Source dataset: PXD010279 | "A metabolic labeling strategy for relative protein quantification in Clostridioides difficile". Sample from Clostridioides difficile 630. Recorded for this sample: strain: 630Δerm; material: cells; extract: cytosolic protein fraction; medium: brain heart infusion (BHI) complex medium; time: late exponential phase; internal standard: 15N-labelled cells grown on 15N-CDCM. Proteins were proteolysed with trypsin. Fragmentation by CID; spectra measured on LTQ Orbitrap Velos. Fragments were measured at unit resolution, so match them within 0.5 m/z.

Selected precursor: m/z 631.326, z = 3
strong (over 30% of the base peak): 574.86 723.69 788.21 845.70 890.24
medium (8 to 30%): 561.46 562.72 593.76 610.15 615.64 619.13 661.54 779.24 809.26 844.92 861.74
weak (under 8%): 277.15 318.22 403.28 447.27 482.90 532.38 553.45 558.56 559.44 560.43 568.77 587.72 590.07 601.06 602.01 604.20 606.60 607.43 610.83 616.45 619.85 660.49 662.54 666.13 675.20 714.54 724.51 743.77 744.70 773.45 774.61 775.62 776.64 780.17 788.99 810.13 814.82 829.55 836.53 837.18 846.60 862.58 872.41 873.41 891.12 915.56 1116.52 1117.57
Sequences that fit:
* LGM(+15.99)EPAVYELLKEPMR, 99%
Share of listed intensity explained: 50%; Cleavages seen: 11 of 15; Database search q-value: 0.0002; Precursor neutral mass: 1890.956 Da; Order taken from the database: Y8-L10, P14-R16
Fragment annotation: b_3 318.22, y_3 403.28, b_4 447.27, y_4 532.38, y_14³⁺ 574.86, y_9²⁺ 590.07, y_15³⁺ 593.76, b_6 615.64, y_5 660.49, y_11²⁺ 675.20, y_12²⁺ 723.69, y_6 773.45, y_13-H2O²⁺ 779.24, y_13²⁺ 788.21, y_14²⁺ 861.74, y_15²⁺ 890.24